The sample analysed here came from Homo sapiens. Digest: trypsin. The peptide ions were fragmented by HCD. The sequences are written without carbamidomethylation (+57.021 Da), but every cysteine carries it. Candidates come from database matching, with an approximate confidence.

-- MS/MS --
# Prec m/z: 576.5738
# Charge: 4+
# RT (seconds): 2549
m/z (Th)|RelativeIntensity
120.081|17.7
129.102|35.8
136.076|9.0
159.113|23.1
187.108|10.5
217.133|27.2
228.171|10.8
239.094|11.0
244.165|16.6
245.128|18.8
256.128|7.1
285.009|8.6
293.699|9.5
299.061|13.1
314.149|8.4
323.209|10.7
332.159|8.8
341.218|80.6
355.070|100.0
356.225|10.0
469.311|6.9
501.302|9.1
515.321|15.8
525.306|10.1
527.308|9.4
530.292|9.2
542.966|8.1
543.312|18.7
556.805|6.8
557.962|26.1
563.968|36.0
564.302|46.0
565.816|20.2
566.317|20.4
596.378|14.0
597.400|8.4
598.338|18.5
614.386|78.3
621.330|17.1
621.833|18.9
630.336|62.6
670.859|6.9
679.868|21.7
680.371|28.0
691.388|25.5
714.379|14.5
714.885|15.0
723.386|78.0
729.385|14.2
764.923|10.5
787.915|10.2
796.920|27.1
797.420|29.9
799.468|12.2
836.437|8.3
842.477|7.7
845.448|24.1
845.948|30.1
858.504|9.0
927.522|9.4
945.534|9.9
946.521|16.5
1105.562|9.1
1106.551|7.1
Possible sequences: {"VKVSSLPFSVEALM(ox)SDKKPPK": "very strong, 99%"}
Mods: oxidation on M14
Mass error: +2.4 ppm
Backbone bonds with an ion: 14 of 20
Source protein: Homeobox protein MSX-2 (MSX2, P35548)
Position in protein: 40-60
Taxon: Homo sapiens
Precursor neutral mass: 2302.266 Da
Order not shown by the fragments: V1-K2, V3-S5, L13-M14, S15-D16, P20-K21
Explained peaks: 120.081 imm(F), 129.102 y1-H2O, 159.113 int(VS-CO), 187.108 int(VS), 217.133 int(PF-CO), 228.171 b2, 244.165 y2, 245.128 int(PF), 314.149 int(PFS-H2O), 323.209 y3-H2O, 332.159 int(PFS), 341.218 y3, 356.225 b7^2+, 469.311 y4, 501.302 b5, 530.292 y9^2+, 556.805 y10-H2O^2+, 563.968 y15^3+, 564.302 y15^3+ M+1, 565.816 y10^2+, 566.317 y10^2+ M+1, 596.378 b6-H2O, 597.400 y5, 598.338 y11-CH4SO^2+, 614.386 b6, 621.330 y11-H2O^2+, 621.833 y11-NH3^2+, 630.336 y11^2+, 670.859 y12-H2O^2+, 679.868 y12^2+, 680.371 y12^2+ M+1, 691.388 y13-CH4SO^2+, 714.379 y13-H2O^2+, 714.885 y13-H2O^2+ M+1, 723.386 y13^2+, 764.923 y14-CH4SO^2+, 787.915 b15-NH3^2+, 796.920 y14^2+, 797.420 y14^2+ M+1, 799.468 y7, 836.437 y15-H2O^2+, 845.448 y15^2+, 845.948 y15^2+ M+1, 858.504 b8, 927.522 b9-H2O, 945.534 b9